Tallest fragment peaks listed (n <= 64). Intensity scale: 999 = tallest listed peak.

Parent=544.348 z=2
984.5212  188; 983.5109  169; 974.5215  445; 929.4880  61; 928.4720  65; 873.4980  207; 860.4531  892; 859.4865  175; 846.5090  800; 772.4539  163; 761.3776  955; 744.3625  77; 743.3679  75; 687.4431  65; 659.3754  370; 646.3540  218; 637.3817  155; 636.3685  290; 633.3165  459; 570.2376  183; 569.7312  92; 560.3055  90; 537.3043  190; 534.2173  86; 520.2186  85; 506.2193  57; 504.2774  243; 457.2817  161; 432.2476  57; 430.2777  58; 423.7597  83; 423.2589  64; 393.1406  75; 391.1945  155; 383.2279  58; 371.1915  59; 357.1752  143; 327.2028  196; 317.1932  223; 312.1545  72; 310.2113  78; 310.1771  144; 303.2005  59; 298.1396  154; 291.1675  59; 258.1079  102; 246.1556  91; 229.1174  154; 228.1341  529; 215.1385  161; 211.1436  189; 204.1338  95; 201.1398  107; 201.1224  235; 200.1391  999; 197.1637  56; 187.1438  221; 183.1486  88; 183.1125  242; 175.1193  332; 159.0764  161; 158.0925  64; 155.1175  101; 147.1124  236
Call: KIPLVFVSGK
Match probability: 90%
PTMs: none | Calculated mass: 1086.6801 Da | Bonds covered: 6 of 9 | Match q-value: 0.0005 | Observed mass: 1086.681 Da | Residues whose order the peaks leave open: K1-I2, P3-L4, F6-V7
Explained peaks: 846.5090 is y8, 636.3685 is y6, 147.1124 is y1, 537.3043 is y5, 310.1771 is y6-NH3++, 204.1338 is y2, 423.7597 is y8++, 291.1675 is y3

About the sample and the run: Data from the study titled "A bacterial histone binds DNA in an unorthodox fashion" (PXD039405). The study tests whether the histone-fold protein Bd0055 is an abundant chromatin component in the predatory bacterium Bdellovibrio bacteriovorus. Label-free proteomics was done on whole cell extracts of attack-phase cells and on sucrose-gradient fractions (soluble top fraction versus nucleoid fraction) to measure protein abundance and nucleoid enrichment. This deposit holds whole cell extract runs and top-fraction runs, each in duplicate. The sample: organism: Bdellovibrio bacteriovorus; material: cells; extract: whole cell extract; method: Q Exactive, HCD, 120 min gradient. The proteins had been digested by trypsin. Precursors were fragmented using HCD.